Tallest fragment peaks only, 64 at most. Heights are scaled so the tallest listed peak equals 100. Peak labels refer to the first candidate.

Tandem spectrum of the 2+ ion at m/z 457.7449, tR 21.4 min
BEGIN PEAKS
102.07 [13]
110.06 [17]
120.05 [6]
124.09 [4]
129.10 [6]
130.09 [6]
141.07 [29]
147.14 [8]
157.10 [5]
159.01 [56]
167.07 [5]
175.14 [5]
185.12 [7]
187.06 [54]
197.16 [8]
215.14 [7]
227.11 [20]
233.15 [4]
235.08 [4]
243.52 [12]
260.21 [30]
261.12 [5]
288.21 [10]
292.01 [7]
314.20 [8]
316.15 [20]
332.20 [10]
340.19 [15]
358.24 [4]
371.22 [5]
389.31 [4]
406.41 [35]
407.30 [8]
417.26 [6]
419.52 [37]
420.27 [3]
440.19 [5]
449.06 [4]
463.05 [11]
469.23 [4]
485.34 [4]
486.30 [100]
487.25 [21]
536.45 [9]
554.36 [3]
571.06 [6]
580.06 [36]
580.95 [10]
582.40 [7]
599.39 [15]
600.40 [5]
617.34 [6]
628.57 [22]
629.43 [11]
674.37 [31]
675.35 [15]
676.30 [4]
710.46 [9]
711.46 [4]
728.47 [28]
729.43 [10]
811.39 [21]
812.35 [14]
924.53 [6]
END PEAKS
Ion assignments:
129.10	y1-H2O
147.14	y1
159.01	a2
187.06	b2
260.21	y2
288.21	a3
316.15	b3
371.22	y3-H2O
389.31	y3
469.23	y4-NH3
486.30	y4
487.25	y4 13C
582.40	y5-NH3
599.39	y5
600.40	y5 13C
710.46	y6-H2O
728.47	y6
729.43	y6 13C
Putative peptide: GEEIPEIK
Estimated probability: 99%
Error: -0.5 ppm; Matched intensity: 43%; Bonds covered: 6 of 7; Taxon: Ruminiclostridium cellulolyticum; Measured neutral mass: 913.475 Da; Residues whose order the peaks leave open: G1-E2

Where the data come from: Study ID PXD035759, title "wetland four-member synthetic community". Recorded for this sample: organism: Ruminiclostridium cellulolyticum + Desulfovibrio vulgaris + Methanospirillum hungatei + Methanosaeta concilii; strain: H10 + Hildenborough + JF-1 + GP6; material: cells (quad-culture cell pellet); medium: modified VM medium with 10 g/L cellulose. Proteins were digested with trypsin. Note that the data were acquired on LTQ Orbitrap Elite with HCD fragmentation. Fragment m/z values are accurate only to about 0.5.